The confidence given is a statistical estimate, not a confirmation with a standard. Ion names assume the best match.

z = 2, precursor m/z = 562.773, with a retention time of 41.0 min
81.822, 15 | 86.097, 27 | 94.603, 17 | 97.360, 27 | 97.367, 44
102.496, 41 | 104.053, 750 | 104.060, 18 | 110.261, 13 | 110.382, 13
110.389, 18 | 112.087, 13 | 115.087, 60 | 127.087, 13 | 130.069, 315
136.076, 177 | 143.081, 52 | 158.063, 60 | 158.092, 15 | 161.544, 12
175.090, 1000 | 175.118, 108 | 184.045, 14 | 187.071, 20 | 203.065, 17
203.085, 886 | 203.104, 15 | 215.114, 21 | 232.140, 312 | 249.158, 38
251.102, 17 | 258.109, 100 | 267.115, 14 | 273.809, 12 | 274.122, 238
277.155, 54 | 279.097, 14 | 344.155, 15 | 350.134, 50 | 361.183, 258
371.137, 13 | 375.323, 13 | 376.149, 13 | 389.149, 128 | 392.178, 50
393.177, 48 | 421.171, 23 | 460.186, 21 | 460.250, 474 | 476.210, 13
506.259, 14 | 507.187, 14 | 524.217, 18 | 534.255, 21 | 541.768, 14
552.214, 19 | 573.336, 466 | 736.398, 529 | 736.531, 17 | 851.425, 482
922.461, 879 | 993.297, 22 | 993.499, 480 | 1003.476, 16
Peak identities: 175.12 -> y1 +R, 232.14 -> y2 +G, 361.18 -> y3 +E, 460.25 -> y4 +V, 573.34 -> y5 +L, 736.40 -> y6 +Y, 851.43 -> y7 +D, 922.46 -> y8 +A, 993.50 -> y9 +A, 203.09 -> b2 +MA, 274.12 -> b3 +A, 389.15 -> b4 +D, 552.21 -> b5 +Y, 158.09 -> y1-NH3, 215.11 -> y2-NH3, 344.16 -> y3-NH3, 371.14 -> b4-H2O, 175.09 -> a2, 524.22 -> a5, 115.09 -> internal-AA-CO, 143.08 -> internal-AA, 187.07 -> internal-AD, 249.16 -> internal-YL-CO, 251.10 -> internal-DY-CO, 258.11 -> internal-AAD, 277.16 -> internal-YL, 279.10 -> internal-DY, 350.13 -> internal-ADY, 392.18 -> internal-DYL, 421.17 -> internal-AADY, 86.10 -> immonium L/I, 104.05 -> immonium M, 112.09 -> immonium R-NH3, 136.08 -> immonium Y
Proposed sequence: MAADYLVEGR - firm, 99%
Mods: none | Calculated monoisotopic mass: 1123.5332 Da | Intensity explained: 90% | Bond coverage: 9 of 9 | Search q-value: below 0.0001 | Protein: Glycine oxidase (Pden_0041, A1AY14) | Protein's organism: Paracoccus denitrificans | Order taken from the database: none

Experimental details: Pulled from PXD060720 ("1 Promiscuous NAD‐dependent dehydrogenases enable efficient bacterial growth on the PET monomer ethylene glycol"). Sample species: Paracoccus denitrificans SD1. Experimental condition: material: cells. Enzyme used for proteolysis: trypsin. Instrument: Orbitrap Exploris 480; fragmentation: HCD.